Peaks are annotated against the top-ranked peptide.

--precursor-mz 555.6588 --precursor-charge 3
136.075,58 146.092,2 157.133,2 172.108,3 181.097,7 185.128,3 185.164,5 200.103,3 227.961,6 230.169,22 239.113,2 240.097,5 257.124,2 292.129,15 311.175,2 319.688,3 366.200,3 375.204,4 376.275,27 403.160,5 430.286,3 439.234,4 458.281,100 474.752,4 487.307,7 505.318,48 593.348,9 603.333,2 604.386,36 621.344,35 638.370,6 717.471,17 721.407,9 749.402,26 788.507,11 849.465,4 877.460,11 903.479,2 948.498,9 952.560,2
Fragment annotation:
376.28 y1 +K[TMT6plex]
505.32 y2 +E
604.39 y3 +V
717.47 y4 +L
788.51 y5 +A
458.28 b1 +[TMT6plex]-K[Succinyl]
621.34 b2 +Y
311.18 b2^2
749.40 b3 +Q
375.20 b3^2
877.46 b4 +Q
439.23 b4^2
948.50 b5 +A
474.75 b5^2
487.31 y2-H2O
603.33 b2-H2O
366.20 b3-H2O^2
430.29 a1
593.35 a2
721.41 a3
849.47 a4
157.13 internal AL-CO
172.11 internal QA-CO
185.13 internal AL
200.10 internal QA
257.12 internal QQ
292.13 internal YQ
136.08 immonium Y
230.17 cleaved tag
Peptide call: [TMT6plex]-K[Succinyl]YQQALVEK[TMT6plex] (confidence 90%)
Modified residues: a TMT 6/10/11-plex tag on the N-terminus, succinylation on K1 and a TMT 6/10/11-plex tag on K9; Elemental formula: C70[13C]8H127N15[15N]2O22; Calculated mass: 1663.9551 Da; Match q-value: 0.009

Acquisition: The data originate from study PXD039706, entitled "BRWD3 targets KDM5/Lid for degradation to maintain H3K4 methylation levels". The biological material was derived from Drosophila melanogaster. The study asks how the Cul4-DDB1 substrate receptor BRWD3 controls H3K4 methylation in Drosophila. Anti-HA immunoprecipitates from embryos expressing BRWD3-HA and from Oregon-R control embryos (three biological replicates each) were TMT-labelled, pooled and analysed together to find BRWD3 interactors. enzyme=trypsin. Instrument and fragmentation method: Orbitrap Fusion, HCD.